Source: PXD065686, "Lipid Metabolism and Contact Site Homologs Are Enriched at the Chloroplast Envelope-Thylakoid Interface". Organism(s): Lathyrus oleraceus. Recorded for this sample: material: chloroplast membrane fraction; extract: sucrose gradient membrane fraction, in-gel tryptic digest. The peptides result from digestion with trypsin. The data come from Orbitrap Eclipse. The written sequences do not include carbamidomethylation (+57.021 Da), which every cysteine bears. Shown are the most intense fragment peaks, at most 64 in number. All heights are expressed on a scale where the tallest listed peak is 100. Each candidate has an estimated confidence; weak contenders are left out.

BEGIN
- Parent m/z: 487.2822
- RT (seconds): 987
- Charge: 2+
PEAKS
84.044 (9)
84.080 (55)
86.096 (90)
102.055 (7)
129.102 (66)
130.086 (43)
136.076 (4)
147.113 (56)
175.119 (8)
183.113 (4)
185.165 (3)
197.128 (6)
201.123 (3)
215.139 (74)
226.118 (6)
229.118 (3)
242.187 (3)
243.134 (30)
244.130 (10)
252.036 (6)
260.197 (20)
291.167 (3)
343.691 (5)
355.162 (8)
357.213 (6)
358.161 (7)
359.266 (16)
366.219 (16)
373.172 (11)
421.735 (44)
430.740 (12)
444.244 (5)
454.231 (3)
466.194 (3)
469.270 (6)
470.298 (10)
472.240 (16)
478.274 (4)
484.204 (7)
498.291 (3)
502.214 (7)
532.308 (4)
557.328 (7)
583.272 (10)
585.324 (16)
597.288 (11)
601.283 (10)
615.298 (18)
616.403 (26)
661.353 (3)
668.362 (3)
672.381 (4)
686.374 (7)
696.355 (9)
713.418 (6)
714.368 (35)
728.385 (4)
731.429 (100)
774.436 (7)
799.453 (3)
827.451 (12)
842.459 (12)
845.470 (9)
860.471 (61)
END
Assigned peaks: y(1) 147.113 | y(2) 260.197 | y(3) 359.266 | y(5) 616.403 | y(6) 731.429 | y(6)²⁺ 366.219 | y(7) 860.471 | y(7)²⁺ 430.740 | b(2) 243.134 | b(3) 358.161 | b(5) 615.298 | b(6) 714.368 | b(7) 827.451 | y(1)-H2O 129.102 | y(1)-NH3 130.086 | y(2)-H2O 242.187 | y(4)-H2O 470.298 | y(6)-H2O 713.418 | y(6)-H2O²⁺ 357.213 | y(7)-H2O 842.459 | y(7)-H2O²⁺ 421.735 | b(5)-H2O 597.288 | b(6)-H2O 696.355 | a(2) 215.139 | a(6) 686.374 | a(7) 799.453 | p-H2O²⁺ 478.274 | internal EV-CO 201.123 | internal EV 229.118 | internal DK 244.130 | internal EDK-H2O 355.162 | internal EDK 373.172 | internal DKEV 472.240 | internal EDKE 502.214 | E-H2O immonium 84.044 | K-NH3 immonium 84.080 | L/I immonium 86.096 | E immonium 102.055
Sequence: LEDKEVLK [firm, 99%]
Error: +0.7 ppm | Share of listed intensity explained: 86% | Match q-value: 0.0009 | Order not shown by the fragments: K4-E5